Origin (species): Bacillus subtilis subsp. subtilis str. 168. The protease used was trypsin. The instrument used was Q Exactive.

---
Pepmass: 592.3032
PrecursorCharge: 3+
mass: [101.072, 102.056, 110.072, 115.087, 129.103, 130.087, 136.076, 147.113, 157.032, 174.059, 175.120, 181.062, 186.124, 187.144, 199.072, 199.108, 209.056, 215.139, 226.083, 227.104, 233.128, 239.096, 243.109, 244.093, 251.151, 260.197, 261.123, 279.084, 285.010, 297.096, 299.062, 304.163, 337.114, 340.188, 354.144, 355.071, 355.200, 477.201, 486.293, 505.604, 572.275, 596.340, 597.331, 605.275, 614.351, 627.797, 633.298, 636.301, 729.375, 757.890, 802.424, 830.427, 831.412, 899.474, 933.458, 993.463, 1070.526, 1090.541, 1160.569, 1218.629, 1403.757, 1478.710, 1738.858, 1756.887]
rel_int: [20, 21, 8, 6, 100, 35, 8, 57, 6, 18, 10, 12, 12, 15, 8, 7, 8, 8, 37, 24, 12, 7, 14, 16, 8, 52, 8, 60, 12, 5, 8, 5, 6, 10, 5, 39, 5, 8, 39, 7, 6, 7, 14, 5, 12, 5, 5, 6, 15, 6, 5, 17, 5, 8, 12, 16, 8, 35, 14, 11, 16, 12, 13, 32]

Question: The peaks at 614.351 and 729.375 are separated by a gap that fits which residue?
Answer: The step is 115.024; aspartate (D) has residue mass 115.027 and matches it.

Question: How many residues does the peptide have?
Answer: Its length is 15 residues.

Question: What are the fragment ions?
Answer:
- immonium Q, 101.072
- a(1), 102.056
- y(1)-H2O, 129.103
- y(1)-NH3, 130.087
- immonium Y, 136.076
- y(1), 147.113
- internal GK, 186.124
- internal PE-CO, 199.108
- b(2)-H2O, 226.083
- internal PE, 227.104
- internal PY-CO, 233.128
- internal NQ, 243.109
- b(2), 244.093
- y(2), 260.197
- internal PY, 261.123
- internal PEI, 340.188
- b(3)-H2O, 354.144
- internal PYTD, 477.201
- y(4), 486.293
- b(10)-H2O 2+, 572.275
- y(5)-H2O, 596.340
- y(5)-NH3, 597.331
- y(5), 614.351
- b(11)-H2O 2+, 636.301
- y(6), 729.375
- y(13)-NH3 2+, 757.890
- y(7), 830.427
- y(9), 1090.541
- y(10), 1218.629
- y(12), 1403.757

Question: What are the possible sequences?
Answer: ENQGKKPYTDQPEIK
Reliability: almost certain
Competing matches: n/a

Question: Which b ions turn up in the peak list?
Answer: b2.

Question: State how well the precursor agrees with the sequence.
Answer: Calculated m/z: 592.3039; error: -1.1 ppm.